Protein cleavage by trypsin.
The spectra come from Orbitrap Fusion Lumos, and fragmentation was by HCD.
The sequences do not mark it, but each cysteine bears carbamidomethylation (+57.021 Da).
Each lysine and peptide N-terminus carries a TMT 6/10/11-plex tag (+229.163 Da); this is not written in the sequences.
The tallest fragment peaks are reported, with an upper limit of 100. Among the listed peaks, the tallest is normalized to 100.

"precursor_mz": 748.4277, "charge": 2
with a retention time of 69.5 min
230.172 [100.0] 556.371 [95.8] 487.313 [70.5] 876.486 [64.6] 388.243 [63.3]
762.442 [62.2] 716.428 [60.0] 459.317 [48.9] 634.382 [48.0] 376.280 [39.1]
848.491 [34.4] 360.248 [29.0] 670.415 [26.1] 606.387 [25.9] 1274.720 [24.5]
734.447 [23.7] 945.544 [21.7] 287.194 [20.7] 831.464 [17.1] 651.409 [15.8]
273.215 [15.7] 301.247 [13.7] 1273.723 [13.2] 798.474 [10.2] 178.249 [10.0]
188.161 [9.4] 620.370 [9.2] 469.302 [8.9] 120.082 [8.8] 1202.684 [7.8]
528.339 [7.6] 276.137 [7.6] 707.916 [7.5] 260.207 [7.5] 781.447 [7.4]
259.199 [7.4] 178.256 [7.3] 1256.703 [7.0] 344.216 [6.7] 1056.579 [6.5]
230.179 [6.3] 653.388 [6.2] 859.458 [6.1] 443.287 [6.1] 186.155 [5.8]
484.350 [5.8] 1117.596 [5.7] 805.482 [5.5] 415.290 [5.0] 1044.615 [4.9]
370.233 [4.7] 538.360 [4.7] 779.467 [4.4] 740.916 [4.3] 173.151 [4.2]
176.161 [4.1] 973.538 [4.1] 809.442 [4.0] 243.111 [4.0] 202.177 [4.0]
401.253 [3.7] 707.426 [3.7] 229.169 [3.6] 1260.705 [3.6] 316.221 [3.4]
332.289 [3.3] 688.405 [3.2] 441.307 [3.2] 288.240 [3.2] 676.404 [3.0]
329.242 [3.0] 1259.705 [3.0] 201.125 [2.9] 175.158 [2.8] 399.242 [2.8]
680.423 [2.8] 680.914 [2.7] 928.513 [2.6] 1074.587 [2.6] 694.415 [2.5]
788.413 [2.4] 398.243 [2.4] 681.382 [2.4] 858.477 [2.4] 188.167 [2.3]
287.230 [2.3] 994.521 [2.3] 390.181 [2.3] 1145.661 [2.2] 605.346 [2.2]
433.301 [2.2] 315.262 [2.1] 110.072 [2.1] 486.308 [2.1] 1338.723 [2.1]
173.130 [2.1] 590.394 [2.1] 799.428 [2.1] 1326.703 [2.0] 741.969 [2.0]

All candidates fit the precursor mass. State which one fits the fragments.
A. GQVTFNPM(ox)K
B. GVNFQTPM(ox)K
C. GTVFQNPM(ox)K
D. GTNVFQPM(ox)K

The peptide is GTVFQNPM(ox)K (C). Ion matches (b and y): 6 for A, 5 for B, 9 for C and 6 for D.

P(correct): 0.99
Annotated peaks: 376.28: y1, 620.37: y3, 287.19: b1, 388.24: b2, 487.31: b3, 634.38: b4, 762.44: b5, 876.49: b6, 973.54: b7, 556.37: y3-CH4SO, 670.42: y4-CH4SO, 798.47: y5-CH4SO, 1044.62: y7-CH4SO, 1145.66: y8-CH4SO, 370.23: b2-H2O, 469.30: b3-H2O, 858.48: b6-H2O, 859.46: b6-NH3, 1056.58: b8-CH4SO, 259.20: a1, 360.25: a2, 459.32: a3, 606.39: a4, 734.45: a5, 848.49: a6, 945.54: a7, 716.43: precursor-CH4SO²⁺, 390.18: internal FQN, 120.08: imm F, 230.17: tag ion